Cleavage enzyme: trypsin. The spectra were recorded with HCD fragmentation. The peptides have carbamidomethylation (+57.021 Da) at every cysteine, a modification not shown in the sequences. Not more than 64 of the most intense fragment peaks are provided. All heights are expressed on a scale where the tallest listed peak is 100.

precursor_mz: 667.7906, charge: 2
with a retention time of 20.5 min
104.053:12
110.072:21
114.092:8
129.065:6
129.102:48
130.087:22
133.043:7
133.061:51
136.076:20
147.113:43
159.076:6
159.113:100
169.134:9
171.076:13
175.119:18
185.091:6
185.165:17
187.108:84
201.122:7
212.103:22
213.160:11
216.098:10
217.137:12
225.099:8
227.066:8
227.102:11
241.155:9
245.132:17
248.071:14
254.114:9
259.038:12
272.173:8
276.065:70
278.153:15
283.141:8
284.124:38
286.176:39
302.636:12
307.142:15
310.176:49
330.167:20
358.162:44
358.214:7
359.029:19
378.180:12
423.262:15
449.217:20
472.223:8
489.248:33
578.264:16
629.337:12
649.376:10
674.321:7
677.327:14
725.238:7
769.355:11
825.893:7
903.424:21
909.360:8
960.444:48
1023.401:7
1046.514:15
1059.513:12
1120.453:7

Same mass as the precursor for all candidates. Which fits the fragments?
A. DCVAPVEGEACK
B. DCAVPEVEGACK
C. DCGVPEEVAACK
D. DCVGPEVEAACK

D
b and y ions with a match: 6 for A, 5 for B, 8 for C and 10 for D.

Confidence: very strong, 99%
Assignments:
ion	m/z
b2	276.065
y9	960.444
y1-H2O	129.102
internal-EVE	358.162
y1	147.113
internal-GPE	284.124
y1-NH3	130.087
y8	903.424
y6-H2O++	330.167
y4	449.217
y5	578.264
y2	307.142
y6	677.327
a2	248.071
y10	1059.513
y3	378.180
immonium C(cam)	133.043